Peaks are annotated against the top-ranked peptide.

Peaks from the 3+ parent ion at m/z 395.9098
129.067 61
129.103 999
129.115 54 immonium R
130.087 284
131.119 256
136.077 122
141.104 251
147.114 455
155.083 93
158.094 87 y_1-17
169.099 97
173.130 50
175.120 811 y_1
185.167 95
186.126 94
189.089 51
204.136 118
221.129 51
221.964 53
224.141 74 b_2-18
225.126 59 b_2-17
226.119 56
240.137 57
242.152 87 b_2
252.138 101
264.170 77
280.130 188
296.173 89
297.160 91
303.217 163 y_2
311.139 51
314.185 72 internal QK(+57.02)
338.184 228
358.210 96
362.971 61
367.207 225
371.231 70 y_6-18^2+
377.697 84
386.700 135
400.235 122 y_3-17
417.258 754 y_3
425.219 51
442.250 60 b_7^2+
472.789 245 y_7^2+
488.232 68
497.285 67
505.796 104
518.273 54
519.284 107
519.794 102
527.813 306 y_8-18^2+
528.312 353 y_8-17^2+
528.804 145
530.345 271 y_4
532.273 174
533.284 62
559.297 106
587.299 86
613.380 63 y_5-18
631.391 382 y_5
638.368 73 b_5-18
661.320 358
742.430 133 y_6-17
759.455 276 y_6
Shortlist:
  LQK(+57.02)QTLNKR 90%
Modified residues: carbamidomethylation on K3
Precursor error: +7.3 ppm
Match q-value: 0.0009
Source protein: Egg-specific protein (693022, Q17219)
Residues: 50-58

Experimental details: The sample was taken from Bombyx mori. Recorded for this sample: material: whole animal; time: egg, freshly laid (white); stage: egg. Peptides were generated by digestion with trypsin. Tandem mass spectra were obtained on Orbitrap Exploris 480 by means of HCD fragmentation.